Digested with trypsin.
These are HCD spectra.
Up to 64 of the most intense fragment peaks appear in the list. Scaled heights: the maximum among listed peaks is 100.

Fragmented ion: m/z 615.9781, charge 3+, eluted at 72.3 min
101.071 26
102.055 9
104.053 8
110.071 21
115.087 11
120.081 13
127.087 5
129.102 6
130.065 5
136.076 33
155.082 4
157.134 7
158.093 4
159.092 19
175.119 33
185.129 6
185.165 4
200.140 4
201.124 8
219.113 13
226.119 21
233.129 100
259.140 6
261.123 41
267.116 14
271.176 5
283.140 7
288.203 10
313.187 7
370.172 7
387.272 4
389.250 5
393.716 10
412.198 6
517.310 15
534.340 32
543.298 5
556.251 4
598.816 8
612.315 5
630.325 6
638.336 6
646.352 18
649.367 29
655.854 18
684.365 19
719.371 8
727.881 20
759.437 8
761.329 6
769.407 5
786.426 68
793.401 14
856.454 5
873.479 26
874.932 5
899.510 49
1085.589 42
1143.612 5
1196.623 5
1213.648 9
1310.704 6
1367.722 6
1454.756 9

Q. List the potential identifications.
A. PYMSGPQWLHDFVLR
Assignment confidence: 0.99

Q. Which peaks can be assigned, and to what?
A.
imm. Q: 101.071
imm. M: 104.053
imm. H: 110.071
imm. F: 120.081
int(GP-CO): 127.087
imm. Y: 136.076
int(GP): 155.082
y1-NH3: 158.093
imm. W: 159.092
y1: 175.119
int(PQ): 226.119
a2: 233.129
b2: 261.123
y2-NH3: 271.176
int(GPQ): 283.140
y2: 288.203
int(SGPQ): 370.172
y3: 387.272
y6 2+: 393.716
int(PQW): 412.198
y4-NH3: 517.310
y4: 534.340
y8 2+: 543.298
y9-NH3 2+: 598.816
y5: 649.367
y10 2+: 655.854
y11 2+: 684.365
y12-NH3 2+: 719.371
y12 2+: 727.881
b7: 761.329
y6: 786.426
y13 2+: 793.401
y14 2+: 874.932
y7: 899.510
y8: 1085.589
y9-NH3: 1196.623
y9: 1213.648
y10: 1310.704
y11: 1367.722
y12: 1454.756

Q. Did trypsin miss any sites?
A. Zero missed sites.

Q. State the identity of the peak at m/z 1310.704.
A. The ion y10 accounts for m/z 1310.704: the last 10 residues (PQWLHDFVLR), charge 1+.

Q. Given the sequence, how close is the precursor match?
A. The computed m/z is 615.9750; the error is therefore +5.0 ppm.